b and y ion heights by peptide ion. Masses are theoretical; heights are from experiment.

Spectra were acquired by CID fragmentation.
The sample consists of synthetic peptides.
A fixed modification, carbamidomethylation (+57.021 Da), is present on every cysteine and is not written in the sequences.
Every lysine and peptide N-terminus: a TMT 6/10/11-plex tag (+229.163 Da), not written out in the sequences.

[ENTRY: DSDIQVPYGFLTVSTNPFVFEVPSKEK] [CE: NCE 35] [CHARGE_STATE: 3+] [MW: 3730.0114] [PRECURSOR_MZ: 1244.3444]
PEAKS
> 376.2757: 2% = y1
> 432.2292: 1% = b2
> 475.3078: 1% = y4 2+
> 505.3183: 2% = y2
> 523.8342: 5% = y5 2+
> 547.2561: 12% = b3
> 573.3683: 3% = y6 2+
> 637.8896: 3% = y7 2+
> 660.3402: 7% = b4
> 711.4238: 5% = y8 2+
> 760.9581: 8% = y9 2+
> 788.3987: 28% = b5
> 862.5762: 2% = y3
> 883.0187: 18% = y11 2+
> 887.4672: 82% = b6
> 940.0401: 8% = y12 2+
> 949.6083: 2% = y4
> 984.5200: 1% = b7
> 990.5640: 4% = y13 2+
> 1034.0800: 9% = y14 2+
> 1046.6610: 63% = y5
> 1083.6141: 4% = y15 2+
> 1134.1381: 9% = y16 2+
> 1145.7294: 15% = y6
> 1147.5833: 8% = b8
> 1190.6801: 7% = y17 2+
> 1204.6047: 5% = b9
> 1264.2142: 1% = y18 2+
> 1274.7720: 9% = y7
> 1292.7250: 5% = y19 2+
> 1351.6731: 8% = b10
> 1374.2566: 1% = y20 2+
> 1421.8405: 36% = y8
> 1422.7831: 100% = y21 2+
> 1464.7572: 10% = b11
> 1472.3173: 12% = y22 2+
> 1520.9088: 9% = y9
> 1536.3466: 4% = y23 2+
> 1565.8049: 4% = b12
> 1592.8885: 20% = y24 2+
> 1613.8574: 3% = b25 2+
> 1650.4020: 2% = y25 2+
> 1664.8733: 15% = b13
> 1667.9773: 4% = y10
> 1678.3788: 8% = b26 2+
> 1693.9181: 5% = y26 2+
> 1751.9053: 6% = b14
> 1765.0300: 25% = y11
> 1852.9530: 3% = b15
> 1879.0730: 5% = y12
> 1966.9960: 13% = b16
> 1980.1206: 2% = y13

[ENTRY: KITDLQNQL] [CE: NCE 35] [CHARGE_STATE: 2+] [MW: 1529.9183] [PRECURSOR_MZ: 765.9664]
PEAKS
> 374.2034: 3% = y3
> 458.7970: 39% = b4 2+
> 502.2620: 1% = y4
> 515.3391: 6% = b5 2+
> 579.3683: 28% = b6 2+
> 587.4281: 12% = b1
> 615.3461: 6% = y5
> 636.3898: 36% = b7 2+
> 700.5121: 100% = b2
> 801.5599: 5% = b3
> 916.5868: 33% = b4
> 944.5048: 1% = y8
> 1029.6709: 12% = b5
> 1157.7294: 18% = b6
> 1271.7723: 8% = b7

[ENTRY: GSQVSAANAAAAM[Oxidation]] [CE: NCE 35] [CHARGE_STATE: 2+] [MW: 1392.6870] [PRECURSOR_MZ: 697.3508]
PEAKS
> 237.0903: 31% = y2
> 308.1275: 31% = y3
> 379.1646: 20% = y4
> 450.2017: 11% = y5
> 502.2823: 6% = b3
> 564.2446: 23% = y6
> 601.3507: 37% = b4
> 635.2817: 26% = y7
> 759.4199: 23% = b6
> 793.3509: 17% = y9
> 830.4570: 31% = b7
> 892.4193: 3% = y10
> 944.4999: 26% = b8
> 1015.5370: 40% = b9
> 1086.5741: 80% = b10
> 1157.6112: 100% = b11
> 1228.6483: 40% = b12

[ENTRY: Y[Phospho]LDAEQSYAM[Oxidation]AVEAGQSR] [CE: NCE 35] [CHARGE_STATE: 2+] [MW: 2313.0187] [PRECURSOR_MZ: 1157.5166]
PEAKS
> 447.2310: 7% = y4
> 473.1999: 11% = b1
> 518.2681: 21% = y5
> 586.2839: 8% = b2
> 643.2957: 1% = y12 2+
> 647.3107: 24% = y6
> 701.3109: 73% = b3
> 746.3792: 11% = y7
> 771.8463: 1% = y14 2+
> 772.3480: 8% = b4
> 807.3649: 1% = y15 2+
> 817.4163: 20% = y8
> 864.8783: 1% = y16 2+
> 901.3906: 32% = b5
> 921.4203: 2% = y17 2+
> 964.4517: 7% = y9
> 1029.4492: 26% = b6
> 1035.4888: 13% = y10
> 1116.4812: 100% = b7
> 1198.5521: 8% = y11
> 1279.5446: 4% = b8
> 1285.5841: 12% = y12
> 1350.5817: 21% = b9
> 1413.6427: 13% = y13
> 1497.6171: 8% = b10
> 1542.6853: 5% = y14
> 1568.6542: 5% = b11
> 1613.7224: 38% = y15
> 1667.7225: 13% = b12
> 1728.7494: 4% = y16
> 1796.7651: 10% = b13
> 1841.8334: 5% = y17
> 1867.8022: 5% = b14
> 1924.8237: 2% = b15

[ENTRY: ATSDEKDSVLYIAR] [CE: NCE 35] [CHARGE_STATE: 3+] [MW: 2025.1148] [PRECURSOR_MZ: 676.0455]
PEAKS
> 301.2073: 4% = b1
> 359.2401: 2% = y3
> 402.2550: 2% = b2
> 489.2870: 2% = b3
> 522.3035: 3% = y4
> 545.8109: 6% = b6 2+
> 603.3243: 74% = b7 2+
> 604.3140: 56% = b4
> 635.3875: 4% = y5
> 646.8403: 10% = b8 2+
> 647.3900: 30% = y9 2+
> 696.3746: 24% = b9 2+
> 711.9113: 100% = y10 2+
> 733.3566: 8% = b5
> 734.4559: 5% = y6
> 752.9166: 51% = b10 2+
> 769.4248: 4% = y11 2+
> 812.9408: 8% = y12 2+
> 821.4880: 44% = y7
> 834.4482: 48% = b11 2+
> 863.4647: 18% = y13 2+
> 890.9903: 20% = b12 2+
> 926.5089: 29% = b13 2+
> 936.5149: 57% = y8

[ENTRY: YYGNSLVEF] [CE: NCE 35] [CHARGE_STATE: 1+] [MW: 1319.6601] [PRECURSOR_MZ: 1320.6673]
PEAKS
> 393.2336: 4% = b1
> 556.2969: 11% = b2
> 613.3184: 6% = b3
> 727.3613: 20% = b4
> 814.3933: 40% = b5
> 927.4774: 73% = b6
> 928.4411: 6% = y8
> 1026.5458: 98% = b7
> 1155.5884: 100% = b8

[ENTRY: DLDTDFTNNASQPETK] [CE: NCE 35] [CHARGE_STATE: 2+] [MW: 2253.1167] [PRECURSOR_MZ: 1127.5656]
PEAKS
> 345.1971: 6% = b1
> 376.2757: 8% = y1
> 458.2812: 3% = b2
> 477.3234: 15% = y2
> 573.3082: 42% = b3
> 606.3660: 3% = y3
> 609.3198: 2% = y9 2+
> 674.3558: 4% = b4
> 703.4188: 100% = y4
> 789.3828: 65% = b5
> 790.8914: 15% = y12 2+
> 831.4774: 5% = y5
> 918.5094: 20% = y6
> 936.4512: 12% = b6
> 955.4706: 3% = y15 2+
> 989.5465: 10% = y7
> 1037.4989: 10% = b7
> 1103.5895: 10% = y8
> 1151.5417: 7% = b8
> 1217.6323: 8% = y9
> 1265.5847: 14% = b9
> 1318.6801: 13% = y10
> 1336.6218: 15% = b10
> 1423.6538: 8% = b11
> 1465.7484: 28% = y11
> 1551.7124: 31% = b12
> 1580.7754: 4% = y12
> 1681.8231: 18% = y13
> 1777.8079: 4% = b14
> 1796.8500: 3% = y14
> 1878.8555: 2% = b15
> 1909.9341: 2% = y15

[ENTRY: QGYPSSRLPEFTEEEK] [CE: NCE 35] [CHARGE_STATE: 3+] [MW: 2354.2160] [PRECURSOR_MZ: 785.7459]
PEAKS
> 358.2288: 20% = b1
> 376.2757: 25% = y1
> 415.2502: 18% = b2
> 503.2694: 43% = b7 2+
> 505.3183: 27% = y2
> 506.2634: 15% = y6 2+
> 559.8114: 12% = b8 2+
> 578.3136: 60% = b3
> 608.3378: 3% = b9 2+
> 619.3111: 5% = y8 2+
> 634.3609: 28% = y3
> 672.8591: 52% = b10 2+
> 675.3663: 3% = b4
> 746.3933: 28% = b11 2+
> 753.9037: 23% = y10 2+
> 762.3984: 7% = b5
> 763.4035: 22% = y4
> 796.9172: 8% = b12 2+
> 840.9357: 5% = y12 2+
> 849.4304: 7% = b6
> 861.4385: 35% = b13 2+
> 864.4512: 22% = y5
> 889.4621: 93% = y13 2+
> 925.9597: 37% = b14 2+
> 970.9938: 17% = y14 2+
> 990.4810: 43% = b15 2+
> 999.5045: 100% = y15 2+
> 1005.5315: 3% = b7
> 1011.5196: 37% = y6
> 1118.6156: 3% = b8
> 1140.5623: 3% = y7
> 1237.6150: 33% = y8
> 1344.7109: 2% = b10
> 1350.6990: 8% = y9

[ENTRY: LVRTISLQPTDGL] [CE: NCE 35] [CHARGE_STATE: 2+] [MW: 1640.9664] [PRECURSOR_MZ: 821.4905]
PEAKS
> 502.2508: 12% = y5
> 570.8687: 13% = b8 2+
> 619.3951: 2% = b9 2+
> 630.3093: 1% = y6
> 669.9189: 5% = b10 2+
> 727.4324: 100% = b11 2+
> 755.9432: 8% = b12 2+
> 899.5876: 1% = b6
> 1012.6716: 7% = b7
> 1140.7302: 27% = b8
> 1299.7267: 2% = y12

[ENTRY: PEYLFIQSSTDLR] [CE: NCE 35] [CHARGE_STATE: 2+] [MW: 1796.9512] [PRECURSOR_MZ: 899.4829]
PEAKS
> 288.2030: 62% = y2
> 403.2299: 2% = y3
> 456.2656: 38% = b2
> 504.2776: 2% = y4
> 591.3097: 14% = y5
> 619.3289: 35% = b3
> 678.3417: 14% = y6
> 732.4130: 45% = b4
> 806.4003: 18% = y7
> 879.4814: 52% = b5
> 919.4843: 20% = y8
> 992.5654: 41% = b6
> 1066.5527: 38% = y9
> 1120.6240: 28% = b7
> 1179.6368: 19% = y10
> 1207.6560: 9% = b8
> 1294.6881: 2% = b9
> 1342.7002: 29% = y11
> 1395.7357: 2% = b10
> 1471.7427: 4% = y12
> 1510.7627: 100% = b11
> 1623.8468: 15% = b12

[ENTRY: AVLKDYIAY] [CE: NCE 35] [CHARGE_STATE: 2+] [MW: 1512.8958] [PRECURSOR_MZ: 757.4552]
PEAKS
> 301.2073: 6% = b1
> 400.2757: 6% = b2
> 435.8125: 6% = b4 2+
> 493.3260: 100% = b5 2+
> 513.3598: 4% = b3
> 574.8576: 66% = b6 2+
> 631.3997: 98% = b7 2+
> 644.2926: 2% = y5
> 666.9182: 93% = b8 2+
> 870.6177: 1% = b4
> 985.6447: 3% = b5
> 1001.5505: 5% = y6
> 1114.6345: 6% = y7
> 1148.7080: 2% = b6
> 1213.7030: 6% = y8

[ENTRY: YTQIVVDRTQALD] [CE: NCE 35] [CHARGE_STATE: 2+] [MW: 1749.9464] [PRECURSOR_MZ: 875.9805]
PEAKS
> 393.2336: 13% = b1
> 446.2245: 1% = y4
> 494.2812: 8% = b2
> 547.2722: 2% = y5
> 602.8480: 13% = b8 2+
> 622.3398: 30% = b3
> 629.3435: 4% = y11 2+
> 653.3718: 8% = b9 2+
> 679.8674: 1% = y12 2+
> 703.3734: 79% = y6
> 717.4011: 49% = b10 2+
> 735.4238: 39% = b4
> 752.9197: 56% = b11 2+
> 809.4617: 100% = b12 2+
> 818.4003: 59% = y7
> 834.4922: 35% = b5
> 917.4687: 18% = y8
> 933.5607: 23% = b6
> 1016.5371: 25% = y9
> 1048.5876: 62% = b7
> 1129.6212: 15% = y10
> 1204.6887: 4% = b8
> 1257.6797: 7% = y11
> 1305.7365: 1% = b9
> 1358.7274: 25% = y12
> 1433.7950: 1% = b10
> 1504.8322: 2% = b11

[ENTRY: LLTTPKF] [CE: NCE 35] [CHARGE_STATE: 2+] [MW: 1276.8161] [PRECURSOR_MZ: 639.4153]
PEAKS
> 343.2543: 70% = b1
> 411.7498: 3% = y5 2+
> 456.3383: 66% = b2
> 523.3442: 7% = y2
> 556.8758: 31% = b6 2+
> 557.3860: 60% = b3
> 620.3969: 100% = y3
> 658.4337: 35% = b4
> 721.4446: 40% = y4
> 822.4922: 74% = y5
> 935.5764: 78% = y6

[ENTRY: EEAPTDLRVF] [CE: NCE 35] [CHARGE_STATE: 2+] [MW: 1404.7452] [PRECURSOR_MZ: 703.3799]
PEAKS
> 359.2128: 4% = b1
> 488.2554: 12% = b2
> 534.3398: 100% = y4
> 559.2925: 13% = b3
> 571.3062: 17% = b8 2+
> 620.8404: 5% = b9 2+
> 757.3929: 2% = b5
> 847.4672: 5% = y7
> 872.4199: 99% = b6
> 918.5043: 7% = y8
> 985.5040: 2% = b7
> 1047.5470: 3% = y9